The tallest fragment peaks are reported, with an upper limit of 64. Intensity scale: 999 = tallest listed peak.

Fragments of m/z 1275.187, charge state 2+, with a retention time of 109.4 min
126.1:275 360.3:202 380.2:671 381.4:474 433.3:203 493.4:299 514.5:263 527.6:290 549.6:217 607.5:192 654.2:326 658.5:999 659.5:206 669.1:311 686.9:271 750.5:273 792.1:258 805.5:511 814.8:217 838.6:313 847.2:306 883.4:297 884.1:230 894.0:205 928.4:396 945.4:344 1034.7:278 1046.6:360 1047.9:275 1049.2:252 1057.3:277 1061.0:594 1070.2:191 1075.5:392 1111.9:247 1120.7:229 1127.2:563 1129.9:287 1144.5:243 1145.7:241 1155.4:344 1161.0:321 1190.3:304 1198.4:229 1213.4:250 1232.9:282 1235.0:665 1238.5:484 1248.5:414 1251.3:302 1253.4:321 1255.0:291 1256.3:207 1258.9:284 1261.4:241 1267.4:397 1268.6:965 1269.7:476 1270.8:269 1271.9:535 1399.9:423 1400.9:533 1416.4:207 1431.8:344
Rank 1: ELVGQPLTNVVPEIAALFPEAEGR (0.90)
Modified residues: none
Elemental formula: C115H185N29O36
Intensity explained: 15%
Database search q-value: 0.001
Stretches of unproven order: E1-Q5, P6-T8, N9-V11, P12-L17, P19-R24
Interpreted peaks: b5 = 527.6, b6-17 = 607.5, y6 = 658.5, y6 M+1 = 659.5, y7 = 805.5, b8 = 838.6, b10-17 = 1034.7, y13 = 1399.9

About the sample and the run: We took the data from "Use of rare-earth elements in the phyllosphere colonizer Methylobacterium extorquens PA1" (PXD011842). The specimen is from Methylorubrum extorquens PA1. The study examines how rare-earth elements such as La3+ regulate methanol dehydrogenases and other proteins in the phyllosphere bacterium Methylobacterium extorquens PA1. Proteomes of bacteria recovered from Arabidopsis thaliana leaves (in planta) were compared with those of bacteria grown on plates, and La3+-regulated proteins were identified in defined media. Sample conditions: strain: PA1; material: bacterial cells. Proteins were digested with trypsin. Precursors were fragmented using HCD; instrument: Orbitrap Fusion. MS2 resolution: low (0.5 m/z tolerance).